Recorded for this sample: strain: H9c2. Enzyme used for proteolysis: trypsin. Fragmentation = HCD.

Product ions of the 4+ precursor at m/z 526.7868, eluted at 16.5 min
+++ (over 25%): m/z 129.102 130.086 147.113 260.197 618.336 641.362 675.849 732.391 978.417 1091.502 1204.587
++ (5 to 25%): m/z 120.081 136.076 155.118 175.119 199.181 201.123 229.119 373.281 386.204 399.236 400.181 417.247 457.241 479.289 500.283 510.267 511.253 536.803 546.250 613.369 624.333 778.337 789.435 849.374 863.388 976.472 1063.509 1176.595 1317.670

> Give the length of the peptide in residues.
18 amino acid residues.

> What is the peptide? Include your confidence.
KQEAAILDYDRDIAEIIK
Posterior probability: 99%

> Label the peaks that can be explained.
y11 2+ 675.849
y12 2+ 732.391
b6 641.362
y1 147.113
y1-H2O 129.102
y10 2+ 618.336
y2 260.197
y1-NH3 130.086
b4 457.241
imm. Y 136.076
a6 613.369
internal LD 229.119
b2-H2O 2+ 120.081
b3 386.204
y3 373.281
b5-NH3 511.253
y8 2+ 479.289
b5-H2O 510.267
internal QEAA 400.181
internal LD-CO 201.123
y9 2+ 536.803
b6-NH3 624.333

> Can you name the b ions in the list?
b3, b4 and b6.

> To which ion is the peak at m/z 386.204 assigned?
m/z: 386.204 | Ion: b3 | Description: the first 3 residues (KQE), charge 1+

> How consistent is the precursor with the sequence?
Compared with the calculated m/z (526.7876), the error amounts to -1.5 ppm.

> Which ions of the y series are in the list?
y1, y2, y3, y8, y9, y10, y11 and y12.